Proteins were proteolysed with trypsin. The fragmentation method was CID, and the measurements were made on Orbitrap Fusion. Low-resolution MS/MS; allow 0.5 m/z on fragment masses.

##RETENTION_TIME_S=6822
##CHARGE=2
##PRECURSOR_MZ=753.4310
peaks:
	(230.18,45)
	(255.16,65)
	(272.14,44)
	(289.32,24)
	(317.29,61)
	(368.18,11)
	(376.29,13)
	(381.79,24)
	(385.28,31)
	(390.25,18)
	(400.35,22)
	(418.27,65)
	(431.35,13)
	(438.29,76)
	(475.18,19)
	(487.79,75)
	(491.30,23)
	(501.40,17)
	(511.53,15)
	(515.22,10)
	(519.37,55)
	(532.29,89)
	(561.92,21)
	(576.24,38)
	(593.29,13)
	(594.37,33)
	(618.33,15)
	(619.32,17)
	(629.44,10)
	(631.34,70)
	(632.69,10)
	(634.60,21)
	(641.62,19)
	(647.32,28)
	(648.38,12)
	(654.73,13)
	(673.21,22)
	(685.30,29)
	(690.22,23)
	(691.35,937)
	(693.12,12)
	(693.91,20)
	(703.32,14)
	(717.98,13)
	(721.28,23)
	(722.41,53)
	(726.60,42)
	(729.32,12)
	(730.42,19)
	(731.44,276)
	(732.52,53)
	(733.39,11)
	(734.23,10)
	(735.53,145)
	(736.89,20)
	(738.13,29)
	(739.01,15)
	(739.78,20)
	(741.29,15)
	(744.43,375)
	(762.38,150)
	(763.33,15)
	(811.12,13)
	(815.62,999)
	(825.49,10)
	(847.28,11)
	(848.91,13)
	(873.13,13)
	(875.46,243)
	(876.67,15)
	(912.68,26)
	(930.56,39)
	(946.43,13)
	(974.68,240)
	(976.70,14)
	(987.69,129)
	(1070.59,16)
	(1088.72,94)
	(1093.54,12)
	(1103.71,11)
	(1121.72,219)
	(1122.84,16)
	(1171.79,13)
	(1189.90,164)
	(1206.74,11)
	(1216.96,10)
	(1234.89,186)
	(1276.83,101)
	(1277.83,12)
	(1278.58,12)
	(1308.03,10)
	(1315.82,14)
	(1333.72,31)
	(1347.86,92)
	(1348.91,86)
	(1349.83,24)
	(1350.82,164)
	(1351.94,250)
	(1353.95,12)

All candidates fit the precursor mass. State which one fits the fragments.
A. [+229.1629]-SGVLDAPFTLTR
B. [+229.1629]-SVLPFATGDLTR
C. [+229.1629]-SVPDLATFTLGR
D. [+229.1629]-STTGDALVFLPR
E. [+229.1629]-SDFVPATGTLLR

Option D: [+229.1629]-STTGDALVFLPR.

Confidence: almost certain
What each peak is: y2-NH3 at 255.16; y2 at 272.14; a1 at 289.32; b1 at 317.29; y3 at 385.28; b2-H2O at 400.35; b2 at 418.27; a3 at 491.30; b3 at 519.37; y4 at 532.29; b4 at 576.24; y5 at 631.34; b5 at 691.35; y6-H2O at 726.60; b6 at 762.38; b6 M+1 at 763.33; y7 at 815.62; b7 at 875.46; y8-H2O at 912.68; y8 at 930.56; b8 at 974.68; y9 at 987.69; y10 at 1088.72; b9 at 1121.72; b9 M+1 at 1122.84; y11 at 1189.90; b10 at 1234.89